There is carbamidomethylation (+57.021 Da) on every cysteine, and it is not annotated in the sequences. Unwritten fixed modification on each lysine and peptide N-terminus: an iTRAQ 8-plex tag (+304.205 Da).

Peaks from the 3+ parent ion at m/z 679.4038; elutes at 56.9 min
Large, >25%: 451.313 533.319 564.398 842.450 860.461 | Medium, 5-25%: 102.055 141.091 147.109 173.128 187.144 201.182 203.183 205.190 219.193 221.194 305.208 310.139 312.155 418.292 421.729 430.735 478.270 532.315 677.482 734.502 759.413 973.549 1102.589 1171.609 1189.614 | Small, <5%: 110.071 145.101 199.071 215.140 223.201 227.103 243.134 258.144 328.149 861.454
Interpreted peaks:
451.31: y1
564.40: y2
677.48: y3
734.50: y4
418.29: b1
533.32: b2
759.41: b4
860.46: b5
973.55: b6
1102.59: b7
1189.61: b8
842.45: b5-18
1171.61: b8-18
227.10: int(PE)
243.13: int(LE)
258.14: int(SLG)
310.14: int(PET-18)
328.15: int(PET)
102.06: E immonium
305.21: whole tag
Proposed peptide: LDPETLESLGLIK
Conf.: 99%
Mods: only the fixed ones
Chemical formula: C78[13C]14H158N20[15N]2O28
Monoisotopic mass: 2035.2026 Da
Precursor mass error: -6.4 ppm
Explained intensity: 73%
Bond coverage: 11 of 12
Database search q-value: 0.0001

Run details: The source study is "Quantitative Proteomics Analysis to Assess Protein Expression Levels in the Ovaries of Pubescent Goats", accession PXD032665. Sample origin: Capra hircus. Recorded for this sample: strain: Anhui white goat; material: ovary; itraq mix: prepubertal and pubertal ovaries. Protease used: trypsin. MS instrument: Q Exactive HF.